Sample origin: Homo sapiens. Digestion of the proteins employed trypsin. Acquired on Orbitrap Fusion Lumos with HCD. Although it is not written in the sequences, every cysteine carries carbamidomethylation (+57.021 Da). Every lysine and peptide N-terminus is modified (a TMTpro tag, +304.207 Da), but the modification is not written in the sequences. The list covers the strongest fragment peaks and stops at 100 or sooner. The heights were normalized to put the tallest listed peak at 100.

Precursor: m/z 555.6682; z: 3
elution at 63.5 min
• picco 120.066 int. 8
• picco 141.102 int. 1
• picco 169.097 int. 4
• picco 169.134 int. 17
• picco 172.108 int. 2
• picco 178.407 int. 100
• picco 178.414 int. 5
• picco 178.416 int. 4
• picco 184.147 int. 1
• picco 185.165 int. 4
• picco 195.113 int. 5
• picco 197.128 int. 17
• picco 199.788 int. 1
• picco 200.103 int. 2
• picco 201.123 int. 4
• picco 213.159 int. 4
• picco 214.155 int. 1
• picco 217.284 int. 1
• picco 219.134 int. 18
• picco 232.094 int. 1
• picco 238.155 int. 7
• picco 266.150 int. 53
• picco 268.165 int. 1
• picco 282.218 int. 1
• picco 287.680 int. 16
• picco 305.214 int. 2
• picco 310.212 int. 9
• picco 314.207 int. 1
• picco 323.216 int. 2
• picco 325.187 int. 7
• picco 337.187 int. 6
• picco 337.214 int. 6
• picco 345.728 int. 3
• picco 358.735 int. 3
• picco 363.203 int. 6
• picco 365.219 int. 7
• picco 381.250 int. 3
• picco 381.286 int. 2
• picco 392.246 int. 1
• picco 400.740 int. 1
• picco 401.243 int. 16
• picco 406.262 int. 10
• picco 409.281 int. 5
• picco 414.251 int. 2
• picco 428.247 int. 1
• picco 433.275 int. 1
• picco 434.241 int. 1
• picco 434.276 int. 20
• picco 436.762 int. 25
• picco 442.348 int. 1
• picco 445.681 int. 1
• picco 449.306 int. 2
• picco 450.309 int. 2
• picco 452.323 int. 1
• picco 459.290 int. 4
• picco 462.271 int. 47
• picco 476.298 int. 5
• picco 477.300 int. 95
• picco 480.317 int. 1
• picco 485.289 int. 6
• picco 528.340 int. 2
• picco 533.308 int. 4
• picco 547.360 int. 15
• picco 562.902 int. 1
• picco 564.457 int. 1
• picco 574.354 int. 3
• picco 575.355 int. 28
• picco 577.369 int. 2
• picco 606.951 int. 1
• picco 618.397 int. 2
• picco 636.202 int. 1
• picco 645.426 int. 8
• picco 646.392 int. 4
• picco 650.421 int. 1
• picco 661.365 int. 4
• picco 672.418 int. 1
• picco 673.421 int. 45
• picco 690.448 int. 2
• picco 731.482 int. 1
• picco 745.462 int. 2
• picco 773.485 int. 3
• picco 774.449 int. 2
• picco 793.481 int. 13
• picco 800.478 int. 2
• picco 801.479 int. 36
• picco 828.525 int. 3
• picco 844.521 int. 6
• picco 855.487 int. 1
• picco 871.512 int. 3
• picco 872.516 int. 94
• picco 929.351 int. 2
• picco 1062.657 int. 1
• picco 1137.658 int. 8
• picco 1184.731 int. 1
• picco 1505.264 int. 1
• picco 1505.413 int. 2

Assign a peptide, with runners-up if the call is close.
{"TAPVQAPPAPVIVT": "99%"}

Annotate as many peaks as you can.
120.07 y(1), 219.13 y(2), 528.34 y(5), 793.48 y(8), 406.26 b(1), 477.30 b(2), 574.35 b(3), 673.42 b(4), 801.48 b(5), 872.52 b(6), 1137.66 b(9), 201.12 y(2)-H2O, 314.21 y(3)-H2O, 459.29 b(2)-H2O, 855.49 b(6)-NH3, 449.31 a(2), 645.43 a(4), 773.49 a(5), 844.52 a(6), 266.15 int. APP, 268.17 int. APV, 310.21 int. PVI, 325.19 int. PVQ, 337.19 int. APPA, 363.20 int. PPAP, 365.22 int. PAPV, 381.25 int. APVI, 409.28 int. PVIV, 462.27 int. PPAPV, 575.36 int. PPAPVI, 577.37 int. PAPVIV, 305.21 intact tag

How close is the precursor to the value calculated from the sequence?
The computed m/z is 555.6684; the error is therefore -0.3 ppm.

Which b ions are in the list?
b1, b2, b3, b4, b5, b6 and b9.